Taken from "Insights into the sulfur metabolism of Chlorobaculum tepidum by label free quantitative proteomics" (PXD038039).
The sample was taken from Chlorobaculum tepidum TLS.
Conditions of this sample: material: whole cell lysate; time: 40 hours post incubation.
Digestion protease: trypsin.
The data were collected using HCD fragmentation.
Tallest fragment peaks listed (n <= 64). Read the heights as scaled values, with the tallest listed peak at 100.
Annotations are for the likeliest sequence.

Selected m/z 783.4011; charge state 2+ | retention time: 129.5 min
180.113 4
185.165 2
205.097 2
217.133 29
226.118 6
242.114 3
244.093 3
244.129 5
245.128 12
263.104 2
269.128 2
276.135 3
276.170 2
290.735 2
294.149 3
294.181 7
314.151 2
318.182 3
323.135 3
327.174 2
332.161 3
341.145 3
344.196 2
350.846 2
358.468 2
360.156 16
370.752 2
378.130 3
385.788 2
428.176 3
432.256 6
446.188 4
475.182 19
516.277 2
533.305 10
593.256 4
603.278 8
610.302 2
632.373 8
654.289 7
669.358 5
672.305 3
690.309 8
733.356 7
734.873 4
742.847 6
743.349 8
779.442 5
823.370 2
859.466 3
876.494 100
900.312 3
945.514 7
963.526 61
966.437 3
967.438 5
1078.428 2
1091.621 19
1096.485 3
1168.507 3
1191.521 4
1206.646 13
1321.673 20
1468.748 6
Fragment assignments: 432.256 is y4 | 533.305 is y5 | 632.373 is y6 | 779.442 is y7 | 876.494 is y8 | 963.526 is y9 | 1091.621 is y10 | 1206.646 is y11 | 1321.673 is y12 | 1468.748 is y13 | 734.873 is y13²⁺ | 245.128 is b2 | 360.156 is b3 | 475.182 is b4 | 603.278 is b5 | 690.309 is b6 | 516.277 is y5-NH3 | 859.466 is y8-NH3 | 945.514 is y9-H2O | 672.305 is b6-H2O | 217.133 is a2 | 332.161 is a3 | 244.129 is int DK | 263.104 is int FD | 344.196 is int PFV | 378.130 is int FDD | 446.188 is int DDKS
Call: PFDDKSPFVTSGIR (near certain, 99%)
Elemental formula: C71H108N18O22
Theoretical neutral mass: 1564.7886 Da
Explained intensity: 75%
From protein: Serine hydroxymethyltransferase (glyA, Q8KC36)
Protein positions: 365-378
Observed mass: 1564.788 Da